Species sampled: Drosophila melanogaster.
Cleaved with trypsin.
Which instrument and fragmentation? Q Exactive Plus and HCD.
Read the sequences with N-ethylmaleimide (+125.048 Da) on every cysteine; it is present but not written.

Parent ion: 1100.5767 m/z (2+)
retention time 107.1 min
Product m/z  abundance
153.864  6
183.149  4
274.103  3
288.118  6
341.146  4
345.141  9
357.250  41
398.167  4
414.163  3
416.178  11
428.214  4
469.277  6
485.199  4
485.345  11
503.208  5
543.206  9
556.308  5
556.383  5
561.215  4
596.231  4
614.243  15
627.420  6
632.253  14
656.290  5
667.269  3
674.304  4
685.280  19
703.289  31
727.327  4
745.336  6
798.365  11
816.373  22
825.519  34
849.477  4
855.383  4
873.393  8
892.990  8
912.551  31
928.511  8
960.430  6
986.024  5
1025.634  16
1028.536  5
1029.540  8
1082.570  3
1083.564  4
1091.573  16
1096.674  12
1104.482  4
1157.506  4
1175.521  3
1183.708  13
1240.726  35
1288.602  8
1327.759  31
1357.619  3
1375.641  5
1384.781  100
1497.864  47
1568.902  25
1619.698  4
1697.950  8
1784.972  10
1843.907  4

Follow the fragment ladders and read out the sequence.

Converting the precursor at m/z 1100.5767 (2+) to neutral mass gives 2199.139 Da.

y ladder, starting at 19.018 for water plus a proton, read from the C-terminus:
y? 357.250: +338.232 = an unread stretch
y? 485.345: +128.095 = K
y? 556.383: +71.038 = A
y? 627.420: +71.037 = A
y? 825.519: +198.099 = a gap consistent with P + T
y? 912.551: +87.032 = S
y? 1025.634: +113.083 = L/I
y? 1096.674: +71.040 = A
y? 1183.708: +87.034 = S
y? 1240.726: +57.018 = G
y? 1327.759: +87.033 = S
y? 1384.781: +57.022 = G
y? 1497.864: +113.083 = L/I
y? 1568.902: +71.038 = A
y? 1697.950: +129.048 = E
y? 1784.972: +87.022 = S
What remains between the final y ion and the whole peptide (MH+)? 415.17 = an unread stretch

Stepping through the b ions from the N-terminus, beginning from a proton (1.007):
b? 345.141: +344.134 = an unread stretch
b? 416.178: +71.037 = A
b? 503.208: +87.030 = S
b? 632.253: +129.045 = E
b? 703.289: +71.036 = A
b? 816.373: +113.084 = L/I
b? 873.393: +57.020 = G
b? 960.430: +87.037 = S
b? 1104.482: +144.052 = a gap consistent with G + S
b? 1175.521: +71.039 = A
b? 1288.602: +113.081 = L/I
b? 1375.641: +87.039 = S
b? 1843.907: +468.266 = an unread stretch
From the final b ion to the whole peptide (MH+ minus water): 338.23 = an unread stretch

Partial sequence: [344.134]ASEALGSGSALS[198.099]AAK[338.232]. Leu and Ile weigh the same, so both are written L.

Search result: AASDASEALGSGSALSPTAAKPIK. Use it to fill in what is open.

AASD weighs 344.133, for the gap of 344.134.
PT weighs 198.100, for the gap of 198.099.
PIK weighs 338.232, for the gap of 338.232.
Whole peptide: calculated 2199.138 Da, measured 2199.139.

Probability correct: 99%
Fragment assignments: ASD internal (274.103) | ASE internal (288.118) | b4 (345.141) | y3 (357.250) | b5-H2O (398.167) | b5 (416.178) | PTAAK internal (469.277) | b6-H2O (485.199) | y4 (485.345) | b6 (503.208) | y5 (556.383) | b7-H2O (614.243) | y6 (627.420) | b7 (632.253) | b8-H2O (685.280) | b8 (703.289) | b9-H2O (798.365) | b9 (816.373) | y8 (825.519) | y18++ (849.477) | b10-H2O (855.383) | b10 (873.393) | y19++ (892.990) | y9 (912.551) | y20++ (928.511) | b11 (960.430) | y21++ (986.024) | y10 (1025.634) | y22++ (1029.540) | parent-H2O++ (1091.573) | y11 (1096.674) | b13 (1104.482) | b14-H2O (1157.506) | b14 (1175.521) | y12 (1183.708) | y13 (1240.726) | b15 (1288.602) | y14 (1327.759) | b16-H2O (1357.619) | b16 (1375.641) | y15 (1384.781) | y16 (1497.864) | y17 (1568.902) | y18 (1697.950) | y19 (1784.972) | b21 (1843.907)